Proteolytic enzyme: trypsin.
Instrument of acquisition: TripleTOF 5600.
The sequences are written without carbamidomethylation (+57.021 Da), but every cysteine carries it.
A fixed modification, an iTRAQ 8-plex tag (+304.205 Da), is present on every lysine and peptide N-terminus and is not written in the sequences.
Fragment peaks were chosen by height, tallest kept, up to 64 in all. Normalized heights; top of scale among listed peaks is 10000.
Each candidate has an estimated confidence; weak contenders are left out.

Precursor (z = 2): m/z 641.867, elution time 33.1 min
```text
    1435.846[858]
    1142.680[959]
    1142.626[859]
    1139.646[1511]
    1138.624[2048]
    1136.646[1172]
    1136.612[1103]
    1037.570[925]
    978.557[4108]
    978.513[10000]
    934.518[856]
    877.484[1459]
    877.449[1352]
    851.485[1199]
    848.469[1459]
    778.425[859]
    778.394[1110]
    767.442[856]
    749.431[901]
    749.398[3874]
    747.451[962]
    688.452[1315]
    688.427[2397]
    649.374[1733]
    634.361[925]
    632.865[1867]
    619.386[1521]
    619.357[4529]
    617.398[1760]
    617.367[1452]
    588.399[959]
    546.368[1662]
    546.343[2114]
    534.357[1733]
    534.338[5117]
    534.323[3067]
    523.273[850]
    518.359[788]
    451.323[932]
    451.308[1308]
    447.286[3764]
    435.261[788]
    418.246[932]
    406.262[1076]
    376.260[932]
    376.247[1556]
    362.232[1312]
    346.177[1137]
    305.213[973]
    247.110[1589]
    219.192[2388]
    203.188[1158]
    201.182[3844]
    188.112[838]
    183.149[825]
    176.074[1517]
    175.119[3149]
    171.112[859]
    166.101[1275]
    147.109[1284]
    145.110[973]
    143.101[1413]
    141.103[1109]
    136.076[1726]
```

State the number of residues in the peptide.
Its length is 8 residues.

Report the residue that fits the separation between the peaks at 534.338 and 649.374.
The spacing of 115.036 matches aspartate (D), whose residue mass is 115.027.

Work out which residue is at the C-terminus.
Arginine, R.

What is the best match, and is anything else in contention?
TVEDVFLR [0.99]

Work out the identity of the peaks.
175.119 [y1] | 534.338 [y4] | 649.374 [y5] | 778.394 [y6] | 877.484 [y7] | 406.262 [b1] | 634.361 [b3] | 749.398 [b4] | 848.469 [b5] | 418.246 [y3-NH3] | 632.865 [p-H2O^2] | 305.213 [tag ion]

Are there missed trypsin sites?
No missed cleavages.

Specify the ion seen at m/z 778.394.
At m/z 778.394: y6, corresponding to the last 6 residues (EDVFLR), charge 1+.

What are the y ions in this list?
y1, y4, y5, y6 and y7.

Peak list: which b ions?
b1, b3, b4 and b5.